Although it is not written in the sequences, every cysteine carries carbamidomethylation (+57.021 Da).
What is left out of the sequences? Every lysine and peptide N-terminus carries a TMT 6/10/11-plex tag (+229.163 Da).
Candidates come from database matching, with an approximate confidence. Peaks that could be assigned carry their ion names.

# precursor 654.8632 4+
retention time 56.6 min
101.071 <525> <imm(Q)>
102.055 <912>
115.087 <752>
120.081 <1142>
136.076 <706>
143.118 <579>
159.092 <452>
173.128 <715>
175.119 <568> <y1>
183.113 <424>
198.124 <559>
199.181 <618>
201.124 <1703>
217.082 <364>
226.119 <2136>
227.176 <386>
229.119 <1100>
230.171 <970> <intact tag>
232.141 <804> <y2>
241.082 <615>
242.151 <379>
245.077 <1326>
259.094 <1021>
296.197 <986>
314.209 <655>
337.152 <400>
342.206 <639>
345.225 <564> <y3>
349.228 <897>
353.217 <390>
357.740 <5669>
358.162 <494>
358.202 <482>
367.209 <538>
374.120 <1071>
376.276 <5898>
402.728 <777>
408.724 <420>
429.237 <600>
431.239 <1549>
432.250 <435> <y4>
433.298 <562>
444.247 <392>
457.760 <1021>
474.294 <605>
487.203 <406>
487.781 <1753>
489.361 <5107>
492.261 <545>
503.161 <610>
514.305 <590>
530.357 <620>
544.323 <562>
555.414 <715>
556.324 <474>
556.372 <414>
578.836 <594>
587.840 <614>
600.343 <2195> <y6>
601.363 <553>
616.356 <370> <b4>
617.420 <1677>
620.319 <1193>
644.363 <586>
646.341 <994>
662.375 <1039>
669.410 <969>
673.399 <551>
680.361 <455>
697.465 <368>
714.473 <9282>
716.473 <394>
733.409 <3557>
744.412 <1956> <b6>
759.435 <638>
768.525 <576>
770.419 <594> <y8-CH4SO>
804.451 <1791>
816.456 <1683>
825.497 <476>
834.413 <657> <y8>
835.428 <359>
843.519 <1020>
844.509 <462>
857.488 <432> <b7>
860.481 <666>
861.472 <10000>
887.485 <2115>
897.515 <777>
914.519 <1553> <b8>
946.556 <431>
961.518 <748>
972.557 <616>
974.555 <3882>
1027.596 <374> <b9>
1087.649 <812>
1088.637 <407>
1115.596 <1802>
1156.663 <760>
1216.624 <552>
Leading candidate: DLSAAGIGLLAAATQSLSM[Oxidation]PASLGR
How sure: fairly confident, 90%
Mods: oxidation on M19
Bonds covered: 11 of 24
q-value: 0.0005
Precursor neutral mass: 2615.424 Da
Stretches of unproven order: D1-A4, A5-G6, L10-L17, S18-M19, P20-A21

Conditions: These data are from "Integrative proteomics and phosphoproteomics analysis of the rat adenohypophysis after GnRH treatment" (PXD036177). The biological source of the sample is Rattus norvegicus. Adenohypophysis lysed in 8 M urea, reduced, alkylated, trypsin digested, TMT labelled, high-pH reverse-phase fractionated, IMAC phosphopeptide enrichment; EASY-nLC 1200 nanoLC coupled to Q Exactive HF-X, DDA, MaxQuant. The digestion used trypsin. Tandem mass spectra were obtained by HCD.